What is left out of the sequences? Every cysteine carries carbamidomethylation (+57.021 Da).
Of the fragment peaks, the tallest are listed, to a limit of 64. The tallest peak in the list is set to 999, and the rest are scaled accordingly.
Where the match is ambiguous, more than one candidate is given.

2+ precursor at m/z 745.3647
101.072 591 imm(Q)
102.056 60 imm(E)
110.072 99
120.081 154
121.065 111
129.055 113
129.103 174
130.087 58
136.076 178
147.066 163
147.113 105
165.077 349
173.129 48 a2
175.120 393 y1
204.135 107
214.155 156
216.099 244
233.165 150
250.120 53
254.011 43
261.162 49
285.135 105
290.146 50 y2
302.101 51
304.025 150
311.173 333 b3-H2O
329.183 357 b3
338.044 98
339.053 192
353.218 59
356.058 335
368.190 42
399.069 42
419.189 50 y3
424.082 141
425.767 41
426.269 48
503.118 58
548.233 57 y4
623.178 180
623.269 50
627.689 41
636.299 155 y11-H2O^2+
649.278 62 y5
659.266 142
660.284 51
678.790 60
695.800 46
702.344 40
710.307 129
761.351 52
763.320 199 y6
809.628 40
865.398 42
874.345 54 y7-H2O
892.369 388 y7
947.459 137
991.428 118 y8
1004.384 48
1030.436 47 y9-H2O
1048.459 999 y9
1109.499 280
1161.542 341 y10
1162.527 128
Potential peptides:
1. LSQIGVENTEEN(deam)R (0.99)
PTMs: deamidation on N12
Elemental formula: C60H100N18O26
Calculated mass: 1488.7056 Da
Precursor mass error: +6.2 ppm
Bonds covered: 10 of 12
Observed mass: 1488.715 Da
Order not shown by the fragments: L1-Q3

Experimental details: In terms of species, the sample is from Homo sapiens. Sample conditions: method: Q Exactive, LC-MS/MS. The protein sample was treated with trypsin for digestion. The method of fragmentation was HCD.